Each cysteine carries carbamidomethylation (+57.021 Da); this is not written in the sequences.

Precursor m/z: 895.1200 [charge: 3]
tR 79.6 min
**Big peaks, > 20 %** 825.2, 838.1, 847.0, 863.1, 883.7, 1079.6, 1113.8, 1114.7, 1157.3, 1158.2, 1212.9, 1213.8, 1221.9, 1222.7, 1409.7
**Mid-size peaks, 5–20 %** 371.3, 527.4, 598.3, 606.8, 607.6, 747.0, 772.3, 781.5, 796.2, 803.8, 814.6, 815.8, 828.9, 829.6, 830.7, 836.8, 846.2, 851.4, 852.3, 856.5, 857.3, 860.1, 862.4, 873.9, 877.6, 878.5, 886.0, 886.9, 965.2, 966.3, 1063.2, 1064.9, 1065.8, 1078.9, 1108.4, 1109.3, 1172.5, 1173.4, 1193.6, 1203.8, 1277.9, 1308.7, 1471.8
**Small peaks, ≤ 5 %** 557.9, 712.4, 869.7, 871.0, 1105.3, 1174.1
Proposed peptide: LQESPSLSALSETQPPS[Phospho]PARPSVPK [good, 90%]
Theoretical neutral mass: 2682.3266 Da | Precursor mass error: +4.3 ppm | Share of listed intensity explained: 36% | Neutral mass: 2682.338 Da
Ions assigned: {"y23(2+)": 1221.9, "y11": 1212.9, "b11 or y21(2+)": 1113.8, "y22(2+)": 1157.3, "y11+i": 1213.8, "y15(2+)": 829.6, "y11(2+)": 606.8, "y18(2+)": 965.2, "y21-H3PO4(2+) or y20(2+)": 1064.9, "y5": 527.4, "y22-H3PO4(2+)": 1108.4, "b21-H3PO4(2+)": 1078.9, "b3": 371.3, "b14": 1471.8}

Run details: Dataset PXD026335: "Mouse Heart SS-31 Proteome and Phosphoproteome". Species: Mus musculus. Conditions of this sample: material: heart; extract: phosphopeptide enrichment (Fe-IMAC); method: LTQ Orbitrap Velos, CID ion trap MS/MS. enzyme=trypsin. Fragmentation technique: CID. The fragment scans are low resolution (about ±0.5 m/z).